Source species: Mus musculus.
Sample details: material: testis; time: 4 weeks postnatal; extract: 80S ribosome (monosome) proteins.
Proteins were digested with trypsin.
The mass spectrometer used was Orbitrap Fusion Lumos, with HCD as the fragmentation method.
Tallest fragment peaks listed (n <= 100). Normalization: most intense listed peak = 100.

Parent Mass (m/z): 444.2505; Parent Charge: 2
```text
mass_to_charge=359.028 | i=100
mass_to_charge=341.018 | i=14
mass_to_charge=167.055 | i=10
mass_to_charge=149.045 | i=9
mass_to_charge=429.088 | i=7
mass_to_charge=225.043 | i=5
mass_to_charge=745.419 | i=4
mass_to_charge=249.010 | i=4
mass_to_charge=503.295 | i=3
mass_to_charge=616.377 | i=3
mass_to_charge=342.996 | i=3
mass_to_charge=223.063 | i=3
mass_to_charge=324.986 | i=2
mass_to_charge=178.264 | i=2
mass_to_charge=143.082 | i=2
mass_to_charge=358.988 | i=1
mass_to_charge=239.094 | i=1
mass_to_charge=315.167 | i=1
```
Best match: AAELTVQR (fairly high, 90%)
Mods: none
Elemental formula: C37H66N12O13
Calculated mass: 886.4872 Da
Precursor error: -0.9 ppm
From protein: Uncharacterized protein (9230104M06Rik, Q8BM93)
Protein positions: 66-73
Taxon: Mus musculus
Observed mass: 886.486 Da
Stretches of unproven order: T5-R8
Labelled peaks: 143.082 -> b(2), 503.295 -> y(4), 616.377 -> y(5), 745.419 -> y(6)